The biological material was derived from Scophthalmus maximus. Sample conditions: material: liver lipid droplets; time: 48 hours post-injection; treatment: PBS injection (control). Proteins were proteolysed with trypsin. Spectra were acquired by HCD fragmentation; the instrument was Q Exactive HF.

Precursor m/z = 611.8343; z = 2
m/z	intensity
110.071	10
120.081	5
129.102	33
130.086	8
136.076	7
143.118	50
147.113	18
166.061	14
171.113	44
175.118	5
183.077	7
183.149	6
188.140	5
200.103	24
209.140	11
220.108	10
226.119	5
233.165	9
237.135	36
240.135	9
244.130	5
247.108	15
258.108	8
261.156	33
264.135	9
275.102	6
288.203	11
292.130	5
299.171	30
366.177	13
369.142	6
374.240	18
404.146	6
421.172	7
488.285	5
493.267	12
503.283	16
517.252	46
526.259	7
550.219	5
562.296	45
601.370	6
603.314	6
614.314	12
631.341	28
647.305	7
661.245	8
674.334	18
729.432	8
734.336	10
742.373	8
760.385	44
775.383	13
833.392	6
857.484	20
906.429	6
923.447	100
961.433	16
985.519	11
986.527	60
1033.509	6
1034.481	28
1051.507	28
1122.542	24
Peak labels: immonium H at 110.071; y(1) at 175.118; a(2) at 209.140; b(2) at 237.135; y(2) at 288.203; b(3) at 366.177; y(4) at 488.285; y(9)++ at 562.296; y(5) at 601.370; parent-NH3++ at 603.314; y(6) at 729.432; y(7) at 857.484; y(8) at 986.527
Best hit: VHEQQLAEIR
Est. probability: 90%
Modifications: none; Formula: C52H87N17O17; Monoisotopic mass: 1221.6466 Da; Error: +6.1 ppm; Precursor neutral mass: 1221.654 Da; Order taken from the database: A7-E8
Likely co-fragmented peptide: VAQYEQELNK, 2+, precursor 611.31. Ions: y(1) at 147.113; b(2) at 171.113; y(2) at 261.156; b(3) at 299.171; y(3) at 374.240; y(4) at 503.283; y(5) at 631.341; y(6) at 760.385; y(7) at 923.447; y(8) at 1051.507; y(9) at 1122.542